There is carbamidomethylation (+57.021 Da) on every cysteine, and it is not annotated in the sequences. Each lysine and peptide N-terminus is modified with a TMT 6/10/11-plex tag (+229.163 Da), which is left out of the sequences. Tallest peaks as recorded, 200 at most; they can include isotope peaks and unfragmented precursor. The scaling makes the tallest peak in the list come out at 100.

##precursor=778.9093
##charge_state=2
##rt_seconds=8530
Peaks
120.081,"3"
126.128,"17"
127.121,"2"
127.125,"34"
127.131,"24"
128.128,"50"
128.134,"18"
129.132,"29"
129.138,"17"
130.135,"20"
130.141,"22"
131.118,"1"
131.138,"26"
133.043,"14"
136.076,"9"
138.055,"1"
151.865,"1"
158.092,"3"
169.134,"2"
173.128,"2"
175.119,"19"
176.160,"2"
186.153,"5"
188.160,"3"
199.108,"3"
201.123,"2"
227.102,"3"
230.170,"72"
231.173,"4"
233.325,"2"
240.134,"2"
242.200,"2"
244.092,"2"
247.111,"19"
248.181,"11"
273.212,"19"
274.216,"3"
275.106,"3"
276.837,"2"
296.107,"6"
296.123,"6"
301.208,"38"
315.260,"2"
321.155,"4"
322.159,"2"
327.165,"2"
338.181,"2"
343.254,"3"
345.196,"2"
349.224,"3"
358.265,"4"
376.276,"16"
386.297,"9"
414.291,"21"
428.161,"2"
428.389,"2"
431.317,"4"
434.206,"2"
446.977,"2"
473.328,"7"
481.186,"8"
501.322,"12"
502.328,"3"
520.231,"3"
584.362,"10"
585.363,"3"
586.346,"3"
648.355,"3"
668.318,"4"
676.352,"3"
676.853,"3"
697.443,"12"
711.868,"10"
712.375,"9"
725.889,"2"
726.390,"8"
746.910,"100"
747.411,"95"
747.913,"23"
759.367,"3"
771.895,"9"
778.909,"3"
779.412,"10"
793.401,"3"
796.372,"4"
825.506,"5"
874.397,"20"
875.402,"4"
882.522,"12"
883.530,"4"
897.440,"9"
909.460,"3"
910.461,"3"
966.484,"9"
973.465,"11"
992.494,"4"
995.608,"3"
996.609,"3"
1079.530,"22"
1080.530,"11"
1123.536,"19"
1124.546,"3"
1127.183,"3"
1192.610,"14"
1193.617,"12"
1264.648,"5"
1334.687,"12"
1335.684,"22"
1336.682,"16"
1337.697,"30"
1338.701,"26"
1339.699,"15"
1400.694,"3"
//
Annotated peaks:
175.119 y1+
338.181 y2+
668.318 y5+
796.372 y6+
909.460 y7+
301.208 b1+
414.291 b2+
501.322 b3+
648.355 b4+
158.092 y1-NH3+
321.155 y2-NH3+
481.186 y3-NH3+
992.494 y8-CH4SO+
1079.530 y9-CH4SO+
1192.610 y10-CH4SO+
584.362 b4-CH4SO+
697.443 b5-CH4SO+
825.506 b6-CH4SO+
882.522 b7-CH4SO+
995.608 b8-CH4SO+
273.212 a1+
386.297 a2+
473.328 a3+
746.910 prec-CH4SO++
778.909 prec++
133.043 imm. C(cam)
136.076 imm. Y
230.170 tag ion
126.128 tag reporter
127.121 tag reporter
127.125 tag reporter
127.131 tag reporter
128.128 tag reporter
128.134 tag reporter
129.132 tag reporter
129.138 tag reporter
130.135 tag reporter
130.141 tag reporter
131.138 tag reporter
231.173 tag ion M+1
274.216 a1+ M+1
502.328 b3+ M+1
585.363 b4-CH4SO+ M+1
747.411 prec-CH4SO++ M+1
747.913 prec-CH4SO++ M+2
883.530 b7-CH4SO+ M+1
910.461 y7+ M+1
996.609 b8-CH4SO+ M+1
1080.530 y9-CH4SO+ M+1
1193.617 y10-CH4SO+ M+1
Potential peptides:
* AISM[Oxidation]LQGLCYR (99%)
PTMs: oxidation on M4
Error: -0.8 ppm
Explained intensity: 68%
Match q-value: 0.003
Protein: Latent-transforming growth factor beta-binding protein 2 (LTBP2, Q14767)
Position in protein: 666-676
Order not fixed by the main ion series: G7-C9

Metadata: The specimen is from Homo sapiens. The sample: material: lung tissue; clinical group: never-smoker lung adenocarcinoma without EGFR or ALK alteration; extract: tryptic peptides, high-pH reversed-phase fraction, global proteome; fraction: 11. Digestion enzyme: trypsin. The instrument in this experiment was Q Exactive; ions were fragmented by HCD.